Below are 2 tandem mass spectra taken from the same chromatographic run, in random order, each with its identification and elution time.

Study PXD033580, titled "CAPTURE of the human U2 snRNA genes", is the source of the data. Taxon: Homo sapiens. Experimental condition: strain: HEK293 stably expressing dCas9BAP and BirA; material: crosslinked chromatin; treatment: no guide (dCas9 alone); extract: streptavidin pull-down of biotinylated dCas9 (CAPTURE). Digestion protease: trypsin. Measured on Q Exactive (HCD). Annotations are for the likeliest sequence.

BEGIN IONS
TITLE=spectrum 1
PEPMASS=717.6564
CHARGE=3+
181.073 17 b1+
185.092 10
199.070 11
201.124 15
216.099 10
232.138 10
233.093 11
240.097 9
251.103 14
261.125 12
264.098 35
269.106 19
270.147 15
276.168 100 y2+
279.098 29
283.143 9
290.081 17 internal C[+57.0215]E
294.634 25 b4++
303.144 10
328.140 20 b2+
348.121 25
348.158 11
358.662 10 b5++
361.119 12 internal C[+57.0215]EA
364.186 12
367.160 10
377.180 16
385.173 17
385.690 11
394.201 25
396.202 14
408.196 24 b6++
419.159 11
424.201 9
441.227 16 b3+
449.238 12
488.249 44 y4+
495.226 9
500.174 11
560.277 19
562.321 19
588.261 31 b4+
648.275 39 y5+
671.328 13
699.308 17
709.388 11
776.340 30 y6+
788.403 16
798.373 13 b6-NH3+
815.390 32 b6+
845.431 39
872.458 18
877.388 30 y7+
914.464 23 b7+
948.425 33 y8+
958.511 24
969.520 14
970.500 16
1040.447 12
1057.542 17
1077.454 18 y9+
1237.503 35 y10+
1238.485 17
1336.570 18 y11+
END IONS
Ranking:
1) [+43.0058]-HFIM[+15.9949]QVVC[+57.0215]EATQC[+57.0215]PDTR - 90%
RT (min): 66.3

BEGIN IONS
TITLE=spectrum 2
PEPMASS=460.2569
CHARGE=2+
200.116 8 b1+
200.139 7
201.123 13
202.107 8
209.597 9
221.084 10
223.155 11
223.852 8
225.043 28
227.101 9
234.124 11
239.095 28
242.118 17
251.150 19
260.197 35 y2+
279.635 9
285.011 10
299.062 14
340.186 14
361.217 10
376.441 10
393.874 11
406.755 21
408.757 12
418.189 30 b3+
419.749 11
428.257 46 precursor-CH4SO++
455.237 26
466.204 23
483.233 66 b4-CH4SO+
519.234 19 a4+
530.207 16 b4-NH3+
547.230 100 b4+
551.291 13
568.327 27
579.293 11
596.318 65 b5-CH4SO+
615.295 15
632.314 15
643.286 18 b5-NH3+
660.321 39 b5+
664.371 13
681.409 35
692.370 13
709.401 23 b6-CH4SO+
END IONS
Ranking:
1) [+43.0058]-RAM[+15.9949]ELLK - 85%
RT (min): 34.6